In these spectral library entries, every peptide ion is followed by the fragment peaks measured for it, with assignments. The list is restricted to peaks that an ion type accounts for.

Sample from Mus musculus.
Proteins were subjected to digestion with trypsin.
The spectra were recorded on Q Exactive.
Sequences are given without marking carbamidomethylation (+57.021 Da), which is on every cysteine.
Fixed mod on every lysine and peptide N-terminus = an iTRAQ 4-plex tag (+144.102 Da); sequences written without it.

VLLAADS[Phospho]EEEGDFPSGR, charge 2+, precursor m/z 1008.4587
1674.748; 7 = y16-H3PO4,
1561.667; 8 = y15-H3PO4,
1448.598; 14 = y14-H3PO4,
1377.551; 13 = y13-H3PO4,
1306.524; 12 = y12-H3PO4,
1191.495; 12 = y11-H3PO4,
1104.457; 2 = y10-H2O,
993.425; 9 = y9,
864.385; 8 = y8,
735.340; 15 = y7,
727.444; 3 = b6,
612.420; 3 = b5,
563.294; 100 = y5,
546.266; 3 = y5-NH3,
545.283; 4 = y5-H2O,
541.383; 28 = b4,
470.347; 50 = b3,
442.351; 20 = a3,
416.225; 25 = y4,
399.198; 11 = y4-NH3,
357.262; 60 = b2,
329.267; 3 = a2,
319.173; 3 = y3,
302.145; 2 = y3-NH3,
244.176; 47 = b1,
232.140; 6 = y2,
216.182; 26 = a1,
185.092; 3 = internal-PS,
175.119; 12 = y1,
157.097; 3 = internal-PS-CO,
145.109; 38 = cleaved tag,
120.081; 2 = immonium F,
112.087; 3 = immonium R-NH3
Posterior probability: 99%

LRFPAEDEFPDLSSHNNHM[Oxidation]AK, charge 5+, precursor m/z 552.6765
1249.633; 2 = b9,
1221.634; 2 = a9,
1102.568; 14 = b8,
1074.567; 6 = a8,
973.522; 18 = b7,
858.496; 6 = b6,
810.431; 7 = y6-CH4SO,
729.454; 4 = b5,
696.389; 2 = y5-CH4SO,
625.322; 11 = b9++,
593.280; 2 = y9++,
582.348; 7 = y4-CH4SO,
561.282; 6 = y9-CH4SO++,
544.335; 2 = b3-NH3,
542.780; 2 = b8-H2O++,
509.289; 5 = y3,
506.249; 5 = y7++,
487.265; 78 = b7++,
474.252; 4 = y7-CH4SO++,
445.290; 18 = y3-CH4SO,
429.752; 9 = b6++,
426.174; 2 = internal-SSHN,
413.167; 2 = internal-PAED,
366.154; 2 = internal-HNN,
365.230; 6 = b5++,
362.253; 19 = y2,
360.156; 3 = internal-FPD,
329.713; 4 = b4++,
291.215; 16 = y1,
252.109; 2 = internal-HN,
245.077; 2 = internal-ED,
225.098; 7 = internal-SH,
213.087; 30 = internal-PD,
201.124; 10 = internal-LS,
185.092; 5 = internal-PD-CO,
173.129; 5 = internal-LS-CO,
145.109; 3 = cleaved tag,
120.081; 100 = immonium F,
110.072; 34 = immonium H,
102.055; 14 = immonium E
Posterior probability: 99%

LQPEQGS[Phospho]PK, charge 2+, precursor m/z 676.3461
996.523; 3 = y8-H3PO4,
868.464; 66 = y7-H3PO4,
866.448; 10 = b7-H3PO4,
771.411; 7 = y6-H3PO4,
740.406; 6 = b5,
642.370; 7 = y5-H3PO4,
627.357; 11 = precursor-H3PO4++,
612.347; 6 = b4,
514.311; 30 = y4-H3PO4,
457.289; 11 = y3-H3PO4,
388.268; 100 = y2,
386.252; 34 = b2,
358.258; 6 = a2,
355.160; 12 = internal-QPE,
291.215; 38 = y1,
258.193; 27 = b1,
230.198; 16 = a1,
227.103; 7 = internal-PE,
199.108; 6 = internal-PE-CO,
145.109; 44 = cleaved tag,
102.055; 5 = immonium E,
101.071; 11 = immonium Q
Posterior probability: 99%